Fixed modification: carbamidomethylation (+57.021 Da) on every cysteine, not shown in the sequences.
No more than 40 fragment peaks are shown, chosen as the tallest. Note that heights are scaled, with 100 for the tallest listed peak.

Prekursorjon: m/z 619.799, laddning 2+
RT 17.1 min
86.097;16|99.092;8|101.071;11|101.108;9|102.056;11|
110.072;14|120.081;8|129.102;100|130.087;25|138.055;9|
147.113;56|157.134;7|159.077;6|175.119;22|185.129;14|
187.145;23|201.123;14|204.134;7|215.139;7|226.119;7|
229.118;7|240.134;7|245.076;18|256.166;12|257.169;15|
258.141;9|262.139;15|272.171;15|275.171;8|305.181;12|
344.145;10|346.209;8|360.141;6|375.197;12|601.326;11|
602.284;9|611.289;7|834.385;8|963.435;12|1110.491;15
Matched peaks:
- imm Q, 101.071
- a1+, 101.108
- imm E, 102.056
- imm F, 120.081
- y1-H2O+, 129.102
- y1-NH3+, 130.087
- y1+, 147.113
- y2+, 275.171
- y3+, 346.209
- internal ETE, 360.141
- parent-NH3++, 611.289
- y7+, 834.385
- y8+, 963.435
- y9+, 1110.491
Call: KFETEEEAQK (prob. 99%)
Modified residues: none
Formula: C53H83N13O21
Theoretical neutral mass: 1237.5826 Da
Organism: Caenorhabditis elegans
Precursor neutral mass: 1237.583 Da
Order not fixed by the main ion series: T4-E7

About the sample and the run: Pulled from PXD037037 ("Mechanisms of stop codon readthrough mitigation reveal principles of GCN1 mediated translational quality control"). Species in the dataset: Caenorhabditis elegans and Homo sapiens. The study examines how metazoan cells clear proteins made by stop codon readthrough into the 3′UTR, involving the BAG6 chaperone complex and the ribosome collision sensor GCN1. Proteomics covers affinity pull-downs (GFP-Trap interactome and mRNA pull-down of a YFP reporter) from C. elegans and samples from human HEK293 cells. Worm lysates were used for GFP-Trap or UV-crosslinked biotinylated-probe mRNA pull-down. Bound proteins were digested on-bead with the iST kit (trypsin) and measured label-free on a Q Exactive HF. The protease here was trypsin. The fragmentation method was HCD, and the measurements were made on Q Exactive HF.